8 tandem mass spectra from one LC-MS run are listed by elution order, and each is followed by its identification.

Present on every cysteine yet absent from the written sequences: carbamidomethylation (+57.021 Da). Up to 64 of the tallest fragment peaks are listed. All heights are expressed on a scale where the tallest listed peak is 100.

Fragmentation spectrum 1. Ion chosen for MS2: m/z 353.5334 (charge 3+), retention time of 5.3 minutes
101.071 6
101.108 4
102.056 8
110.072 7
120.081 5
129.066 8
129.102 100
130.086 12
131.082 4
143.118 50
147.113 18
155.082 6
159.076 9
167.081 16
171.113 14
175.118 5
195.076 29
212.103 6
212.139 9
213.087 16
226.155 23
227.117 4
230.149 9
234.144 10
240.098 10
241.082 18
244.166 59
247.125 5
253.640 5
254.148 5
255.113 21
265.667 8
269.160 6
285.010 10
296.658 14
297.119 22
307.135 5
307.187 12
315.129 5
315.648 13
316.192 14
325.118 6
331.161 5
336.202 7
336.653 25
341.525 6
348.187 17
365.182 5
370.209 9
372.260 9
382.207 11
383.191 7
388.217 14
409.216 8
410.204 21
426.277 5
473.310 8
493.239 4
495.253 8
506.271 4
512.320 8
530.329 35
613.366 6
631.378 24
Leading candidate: QEGLTGTKPK (0.99)
Peaks accounted for:
101.071 6 a1
101.108 4 imm(K)
102.056 8 imm(E)
110.072 7 none
120.081 5 none
129.066 8 none
129.102 100 y1-H2O
130.086 12 y1-NH3
131.082 4 none
143.118 50 none
147.113 18 y1
155.082 6 none
159.076 9 none
167.081 16 none
171.113 14 none
175.118 5 none
195.076 29 none
212.103 6 none
212.139 9 none
213.087 16 none
226.155 23 y2-H2O
227.117 4 none
230.149 9 none
234.144 10 none
240.098 10 b2-H2O
241.082 18 b2-NH3
244.166 59 y2
247.125 5 none
253.640 5 none
254.148 5 none
255.113 21 none
265.667 8 y5^2
269.160 6 none
285.010 10 none
296.658 14 none
297.119 22 b3-H2O
307.135 5 none
307.187 12 y6-H2O^2
315.129 5 b3
315.648 13 none
316.192 14 y6^2
325.118 6 none
331.161 5 none
336.202 7 none
336.653 25 none
341.525 6 none
348.187 17 none
365.182 5 none
370.209 9 none
372.260 9 y3
382.207 11 none
383.191 7 none
388.217 14 internal TGTK
409.216 8 none
410.204 21 b4-H2O
426.277 5 none
473.310 8 y4
493.239 4 none
495.253 8 none
506.271 4 none
512.320 8 y5-H2O
530.329 35 y5
613.366 6 y6-H2O
631.378 24 y6

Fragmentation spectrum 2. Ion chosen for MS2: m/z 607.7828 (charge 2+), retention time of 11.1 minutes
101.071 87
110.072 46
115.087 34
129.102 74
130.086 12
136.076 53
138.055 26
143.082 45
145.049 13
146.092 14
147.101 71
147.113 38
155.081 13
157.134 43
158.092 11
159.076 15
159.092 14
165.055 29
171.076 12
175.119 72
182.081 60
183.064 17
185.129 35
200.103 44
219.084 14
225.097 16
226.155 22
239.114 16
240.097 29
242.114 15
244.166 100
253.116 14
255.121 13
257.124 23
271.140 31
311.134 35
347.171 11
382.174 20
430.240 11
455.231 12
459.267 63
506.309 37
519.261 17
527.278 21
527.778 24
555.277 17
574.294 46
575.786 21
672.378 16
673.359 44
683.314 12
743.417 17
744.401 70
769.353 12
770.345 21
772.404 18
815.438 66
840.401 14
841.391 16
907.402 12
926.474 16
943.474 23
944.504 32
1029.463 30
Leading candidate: AM[Oxidation]SHVEGGWPK (0.90)
Peaks accounted for:
101.071 87 none
110.072 46 imm(H)
115.087 34 none
129.102 74 y1-H2O
130.086 12 y1-NH3
136.076 53 none
138.055 26 none
143.082 45 none
145.049 13 none
146.092 14 none
147.101 71 none
147.113 38 y1
155.081 13 b2-CH4SO
157.134 43 none
158.092 11 none
159.076 15 none
159.092 14 imm(W)
165.055 29 none
171.076 12 none
175.119 72 none
182.081 60 none
183.064 17 none
185.129 35 none
200.103 44 none
219.084 14 b2
225.097 16 none
226.155 22 y2-H2O
239.114 16 none
240.097 29 none
242.114 15 b3-CH4SO
244.166 100 y2
253.116 14 none
255.121 13 none
257.124 23 none
271.140 31 none
311.134 35 none
347.171 11 none
382.174 20 none
430.240 11 y3
455.231 12 y8^2
459.267 63 none
506.309 37 none
519.261 17 none
527.278 21 none
527.778 24 none
555.277 17 none
574.294 46 none
575.786 21 p-CH4SO^2
672.378 16 none
673.359 44 none
683.314 12 none
743.417 17 none
744.401 70 none
769.353 12 none
770.345 21 none
772.404 18 y7
815.438 66 none
840.401 14 none
841.391 16 none
907.402 12 b9-CH4SO
926.474 16 none
943.474 23 none
944.504 32 none
1029.463 30 none

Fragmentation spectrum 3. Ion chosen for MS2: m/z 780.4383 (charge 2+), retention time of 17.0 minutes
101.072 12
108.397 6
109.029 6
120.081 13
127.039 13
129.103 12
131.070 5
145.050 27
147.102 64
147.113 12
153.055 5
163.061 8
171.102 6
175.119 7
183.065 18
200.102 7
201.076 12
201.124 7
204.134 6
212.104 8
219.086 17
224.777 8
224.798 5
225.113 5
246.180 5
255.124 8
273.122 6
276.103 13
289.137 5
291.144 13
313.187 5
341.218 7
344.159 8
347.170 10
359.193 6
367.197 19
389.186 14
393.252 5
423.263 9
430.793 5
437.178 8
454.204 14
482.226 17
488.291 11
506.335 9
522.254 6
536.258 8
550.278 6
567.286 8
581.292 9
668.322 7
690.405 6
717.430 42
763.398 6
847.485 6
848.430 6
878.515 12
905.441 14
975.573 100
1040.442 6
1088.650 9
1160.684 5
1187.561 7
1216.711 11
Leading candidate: GSQAGALPPPRPAAAAK (0.90)
Peaks accounted for:
101.072 12 imm(Q)
108.397 6 none
109.029 6 none
120.081 13 none
127.039 13 none
129.103 12 y1-H2O
131.070 5 none
145.050 27 none
147.102 64 none
147.113 12 y1
153.055 5 none
163.061 8 none
171.102 6 none
175.119 7 none
183.065 18 none
200.102 7 internal AGA
201.076 12 none
201.124 7 y2-NH3
204.134 6 none
212.104 8 none
219.086 17 none
224.777 8 none
224.798 5 none
225.113 5 none
246.180 5 none
255.124 8 none
273.122 6 b3
276.103 13 none
289.137 5 none
291.144 13 none
313.187 5 internal AGAL
341.218 7 none
344.159 8 b4
347.170 10 none
359.193 6 none
367.197 19 none
389.186 14 none
393.252 5 none
423.263 9 none
430.793 5 none
437.178 8 none
454.204 14 b6-H2O
482.226 17 none
488.291 11 y10^2
506.335 9 none
522.254 6 none
536.258 8 none
550.278 6 none
567.286 8 b7-H2O
581.292 9 none
668.322 7 none
690.405 6 none
717.430 42 none
763.398 6 none
847.485 6 none
848.430 6 none
878.515 12 y9
905.441 14 none
975.573 100 y10
1040.442 6 none
1088.650 9 y11
1160.684 5 none
1187.561 7 none
1216.711 11 y13

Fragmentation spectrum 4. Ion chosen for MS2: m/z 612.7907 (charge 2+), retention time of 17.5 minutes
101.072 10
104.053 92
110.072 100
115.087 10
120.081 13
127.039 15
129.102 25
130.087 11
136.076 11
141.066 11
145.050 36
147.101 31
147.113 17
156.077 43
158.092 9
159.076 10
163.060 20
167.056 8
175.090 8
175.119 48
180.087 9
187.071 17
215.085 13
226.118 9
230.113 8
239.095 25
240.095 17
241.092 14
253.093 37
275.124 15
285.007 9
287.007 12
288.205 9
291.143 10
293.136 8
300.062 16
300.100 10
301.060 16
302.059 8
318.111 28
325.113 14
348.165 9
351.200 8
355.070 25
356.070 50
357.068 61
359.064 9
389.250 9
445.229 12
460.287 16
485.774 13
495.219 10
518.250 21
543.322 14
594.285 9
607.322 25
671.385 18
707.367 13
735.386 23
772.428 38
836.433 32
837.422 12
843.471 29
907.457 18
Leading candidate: ADMATQM[Oxidation]ATLR (0.99)
Peaks accounted for:
101.072 10 imm(Q)
104.053 92 imm(M)
110.072 100 none
115.087 10 none
120.081 13 none
127.039 15 none
129.102 25 none
130.087 11 none
136.076 11 none
141.066 11 none
145.050 36 none
147.101 31 none
147.113 17 none
156.077 43 none
158.092 9 y1-NH3
159.076 10 a2
163.060 20 none
167.056 8 none
175.090 8 none
175.119 48 y1
180.087 9 none
187.071 17 b2
215.085 13 none
226.118 9 none
230.113 8 none
239.095 25 none
240.095 17 none
241.092 14 none
253.093 37 none
275.124 15 none
285.007 9 none
287.007 12 none
288.205 9 y2
291.143 10 none
293.136 8 none
300.062 16 none
300.100 10 b3-H2O
301.060 16 none
302.059 8 none
318.111 28 b3
325.113 14 none
348.165 9 none
351.200 8 none
355.070 25 none
356.070 50 none
357.068 61 none
359.064 9 none
389.250 9 y3
445.229 12 y8-H2O^2
460.287 16 y4
485.774 13 none
495.219 10 none
518.250 21 none
543.322 14 y5-CH4SO
594.285 9 none
607.322 25 y5
671.385 18 y6-CH4SO
707.367 13 none
735.386 23 y6
772.428 38 y7-CH4SO
836.433 32 y7
837.422 12 none
843.471 29 y8-CH4SO
907.457 18 y8

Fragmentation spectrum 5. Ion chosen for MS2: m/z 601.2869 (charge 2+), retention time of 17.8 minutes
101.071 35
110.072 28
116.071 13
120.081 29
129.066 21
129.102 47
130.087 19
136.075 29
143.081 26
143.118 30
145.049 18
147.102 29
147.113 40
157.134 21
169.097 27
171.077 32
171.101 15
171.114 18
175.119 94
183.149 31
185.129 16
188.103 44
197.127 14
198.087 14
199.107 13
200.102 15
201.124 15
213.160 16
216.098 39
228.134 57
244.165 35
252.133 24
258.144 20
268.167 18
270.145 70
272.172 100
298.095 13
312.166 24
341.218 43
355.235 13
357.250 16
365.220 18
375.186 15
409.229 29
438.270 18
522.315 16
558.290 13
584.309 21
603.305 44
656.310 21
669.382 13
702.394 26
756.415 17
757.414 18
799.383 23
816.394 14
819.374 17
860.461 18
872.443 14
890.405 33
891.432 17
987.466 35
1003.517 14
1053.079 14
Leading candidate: NTDDSFIHPR (0.99)
Peaks accounted for:
101.071 35 none
110.072 28 imm(H)
116.071 13 none
120.081 29 imm(F)
129.066 21 none
129.102 47 none
130.087 19 none
136.075 29 none
143.081 26 none
143.118 30 none
145.049 18 none
147.102 29 none
147.113 40 none
157.134 21 none
169.097 27 none
171.077 32 none
171.101 15 none
171.114 18 none
175.119 94 y1
183.149 31 none
185.129 16 none
188.103 44 a2
197.127 14 none
198.087 14 b2-H2O
199.107 13 none
200.102 15 none
201.124 15 none
213.160 16 none
216.098 39 b2
228.134 57 none
244.165 35 none
252.133 24 none
258.144 20 none
268.167 18 none
270.145 70 none
272.172 100 y2
298.095 13 none
312.166 24 none
341.218 43 none
355.235 13 none
357.250 16 none
365.220 18 none
375.186 15 none
409.229 29 y3
438.270 18 none
522.315 16 y4
558.290 13 none
584.309 21 none
603.305 44 none
656.310 21 none
669.382 13 y5
702.394 26 none
756.415 17 y6
757.414 18 none
799.383 23 none
816.394 14 none
819.374 17 none
860.461 18 none
872.443 14 none
890.405 33 none
891.432 17 none
987.466 35 none
1003.517 14 none
1053.079 14 none

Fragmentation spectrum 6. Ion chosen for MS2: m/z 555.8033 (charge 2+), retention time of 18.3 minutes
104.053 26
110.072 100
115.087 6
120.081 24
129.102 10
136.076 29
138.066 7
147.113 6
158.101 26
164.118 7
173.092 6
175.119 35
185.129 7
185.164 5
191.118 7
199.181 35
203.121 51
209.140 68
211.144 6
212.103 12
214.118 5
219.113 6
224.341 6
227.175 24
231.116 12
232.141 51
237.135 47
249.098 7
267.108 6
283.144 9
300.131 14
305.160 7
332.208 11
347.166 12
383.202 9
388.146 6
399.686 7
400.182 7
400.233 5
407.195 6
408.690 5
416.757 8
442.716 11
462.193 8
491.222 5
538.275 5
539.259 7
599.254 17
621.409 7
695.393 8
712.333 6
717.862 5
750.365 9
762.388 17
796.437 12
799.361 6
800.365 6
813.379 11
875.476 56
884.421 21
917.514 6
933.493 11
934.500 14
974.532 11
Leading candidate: LLATLHDDGR (0.90)
Peaks accounted for:
104.053 26 none
110.072 100 imm(H)
115.087 6 none
120.081 24 none
129.102 10 none
136.076 29 none
138.066 7 none
147.113 6 none
158.101 26 none
164.118 7 none
173.092 6 none
175.119 35 y1
185.129 7 none
185.164 5 none
191.118 7 none
199.181 35 a2
203.121 51 none
209.140 68 none
211.144 6 none
212.103 12 none
214.118 5 none
219.113 6 none
224.341 6 none
227.175 24 b2
231.116 12 none
232.141 51 y2
237.135 47 none
249.098 7 none
267.108 6 none
283.144 9 none
300.131 14 y5^2
305.160 7 none
332.208 11 none
347.166 12 y3
383.202 9 none
388.146 6 none
399.686 7 none
400.182 7 none
400.233 5 none
407.195 6 y7^2
408.690 5 none
416.757 8 none
442.716 11 y8^2
462.193 8 y4
491.222 5 none
538.275 5 none
539.259 7 none
599.254 17 y5
621.409 7 none
695.393 8 none
712.333 6 y6
717.862 5 none
750.365 9 none
762.388 17 none
796.437 12 none
799.361 6 none
800.365 6 none
813.379 11 y7
875.476 56 none
884.421 21 y8
917.514 6 none
933.493 11 none
934.500 14 none
974.532 11 none

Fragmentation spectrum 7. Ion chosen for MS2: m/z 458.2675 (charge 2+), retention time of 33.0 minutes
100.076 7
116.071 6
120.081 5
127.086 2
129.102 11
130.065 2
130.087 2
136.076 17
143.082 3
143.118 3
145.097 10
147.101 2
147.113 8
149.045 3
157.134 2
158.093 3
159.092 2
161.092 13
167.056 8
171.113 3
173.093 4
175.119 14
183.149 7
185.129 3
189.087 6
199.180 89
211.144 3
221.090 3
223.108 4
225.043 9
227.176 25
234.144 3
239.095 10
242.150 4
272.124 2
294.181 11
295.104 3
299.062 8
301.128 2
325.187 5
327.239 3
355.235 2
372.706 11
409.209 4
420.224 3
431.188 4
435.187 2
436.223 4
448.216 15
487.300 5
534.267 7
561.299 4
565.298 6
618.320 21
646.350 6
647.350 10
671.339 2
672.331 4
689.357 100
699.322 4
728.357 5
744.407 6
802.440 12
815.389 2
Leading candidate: LIAGLGSER (0.99)
Peaks accounted for:
100.076 7 none
116.071 6 none
120.081 5 none
127.086 2 none
129.102 11 none
130.065 2 none
130.087 2 none
136.076 17 none
143.082 3 none
143.118 3 internal GL-CO
145.097 10 none
147.101 2 none
147.113 8 none
149.045 3 none
157.134 2 internal IA-CO
158.093 3 y1-NH3
159.092 2 none
161.092 13 none
167.056 8 none
171.113 3 internal GL
173.093 4 none
175.119 14 y1
183.149 7 none
185.129 3 internal IA
189.087 6 none
199.180 89 a2
211.144 3 none
221.090 3 none
223.108 4 none
225.043 9 none
227.176 25 b2
234.144 3 none
239.095 10 none
242.150 4 internal IAG
272.124 2 none
294.181 11 none
295.104 3 none
299.062 8 none
301.128 2 none
325.187 5 none
327.239 3 a4
355.235 2 b4
372.706 11 none
409.209 4 none
420.224 3 none
431.188 4 y4-NH3
435.187 2 none
436.223 4 none
448.216 15 y4
487.300 5 none
534.267 7 none
561.299 4 y5
565.298 6 none
618.320 21 y6
646.350 6 none
647.350 10 none
671.339 2 none
672.331 4 y7-NH3
689.357 100 y7
699.322 4 none
728.357 5 none
744.407 6 none
802.440 12 y8
815.389 2 none
Likely also present: TSYGVDFK, 2+, precursor 458.73. Ions: y1 147.113, b2 189.087, y2 294.181, y3 409.209, y5 565.298, y6 728.357, y7 815.389

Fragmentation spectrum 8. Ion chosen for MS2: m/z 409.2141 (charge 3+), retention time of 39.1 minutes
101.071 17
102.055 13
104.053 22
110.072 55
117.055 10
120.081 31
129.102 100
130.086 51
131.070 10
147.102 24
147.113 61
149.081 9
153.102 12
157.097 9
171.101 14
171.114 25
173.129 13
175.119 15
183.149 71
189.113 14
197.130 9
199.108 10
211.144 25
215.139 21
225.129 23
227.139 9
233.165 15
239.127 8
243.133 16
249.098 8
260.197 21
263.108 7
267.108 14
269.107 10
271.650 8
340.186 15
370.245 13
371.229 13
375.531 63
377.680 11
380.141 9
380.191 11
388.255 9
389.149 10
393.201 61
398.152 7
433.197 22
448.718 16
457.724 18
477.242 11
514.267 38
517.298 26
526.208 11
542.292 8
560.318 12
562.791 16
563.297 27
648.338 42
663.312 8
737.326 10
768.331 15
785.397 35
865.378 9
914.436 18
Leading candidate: TPLEHMEQLK (0.99)
Peaks accounted for:
101.071 17 imm(Q)
102.055 13 imm(E)
104.053 22 imm(M)
110.072 55 imm(H)
117.055 10 none
120.081 31 none
129.102 100 y1-H2O
130.086 51 y1-NH3
131.070 10 none
147.102 24 none
147.113 61 y1
149.081 9 none
153.102 12 none
157.097 9 none
171.101 14 none
171.114 25 a2
173.129 13 none
175.119 15 none
183.149 71 none
189.113 14 none
197.130 9 none
199.108 10 b2
211.144 25 none
215.139 21 none
225.129 23 none
227.139 9 none
233.165 15 none
239.127 8 none
243.133 16 none
249.098 8 none
260.197 21 y2
263.108 7 none
267.108 14 none
269.107 10 none
271.650 8 none
340.186 15 internal PLE
370.245 13 y3-H2O
371.229 13 y3-NH3
375.531 63 y9^3
377.680 11 none
380.141 9 internal EHM-H2O
380.191 11 internal LEH
388.255 9 y3
389.149 10 internal MEQ
393.201 61 y6^2
398.152 7 internal EHM
433.197 22 none
448.718 16 y7-H2O^2
457.724 18 y7^2
477.242 11 internal PLEH
514.267 38 y8^2
517.298 26 y4
526.208 11 internal HMEQ
542.292 8 none
560.318 12 none
562.791 16 y9^2
563.297 27 none
648.338 42 y5
663.312 8 none
737.326 10 internal PLEHME
768.331 15 none
785.397 35 y6
865.378 9 none
914.436 18 y7

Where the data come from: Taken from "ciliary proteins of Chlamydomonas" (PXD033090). The sample is from Chlamydomonas reinhardtii. Sample conditions: strain: 21gr (CC-1690, mt+); genotype: wild type; material: cilia. Digested with trypsin. Peptides were fragmented with HCD and the spectra were recorded on Q Exactive HF.